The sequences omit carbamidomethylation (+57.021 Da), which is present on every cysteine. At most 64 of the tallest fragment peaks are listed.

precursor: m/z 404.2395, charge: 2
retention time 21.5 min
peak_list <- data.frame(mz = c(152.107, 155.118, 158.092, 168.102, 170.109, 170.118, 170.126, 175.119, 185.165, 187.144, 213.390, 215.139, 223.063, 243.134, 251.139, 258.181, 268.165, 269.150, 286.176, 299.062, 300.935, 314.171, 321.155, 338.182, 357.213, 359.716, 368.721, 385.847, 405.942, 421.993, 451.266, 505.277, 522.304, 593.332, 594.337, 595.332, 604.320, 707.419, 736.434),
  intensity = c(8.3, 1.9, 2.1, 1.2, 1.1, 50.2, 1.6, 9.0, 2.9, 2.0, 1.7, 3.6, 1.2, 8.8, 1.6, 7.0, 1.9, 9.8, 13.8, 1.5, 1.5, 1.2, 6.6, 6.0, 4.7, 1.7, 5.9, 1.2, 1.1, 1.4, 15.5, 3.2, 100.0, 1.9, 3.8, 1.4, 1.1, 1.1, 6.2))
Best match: TIAAIYR
Confidence: 0.45
Alternatives: TLAAIYR, probability 0.45
Observed mass: 806.464 Da
Peak assignments under the best match: 158.092 [y1-NH3+], 175.119 [y1+], 187.144 [a2+], 215.139 [b2+], 258.181 [a3+], 268.165 [b3-H2O+], 286.176 [b3+], 321.155 [y2-NH3+], 338.182 [y2+], 357.213 [b4+], 451.266 [y3+], 505.277 [y4-NH3+], 522.304 [y4+]

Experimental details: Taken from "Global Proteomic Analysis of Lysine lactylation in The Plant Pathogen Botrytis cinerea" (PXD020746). Proteome-wide survey of lysine lactylation in the necrotrophic plant pathogen Botrytis cinerea. Mycelial proteins from a pooled set of cultures were digested, lactylated peptides were enriched with a pan anti-lactyllysine antibody and identified by LC-MS/MS; there is no comparison between conditions. Experimental condition: organism: Botrytis cinerea; strain: B05.10; material: mycelium; genotype: wild type; medium: YEPD; extract: anti-lactyllysine enriched tryptic peptides. Enzymatic digestion was performed using trypsin. Tandem mass spectra were obtained on Q Exactive HF by means of HCD fragmentation.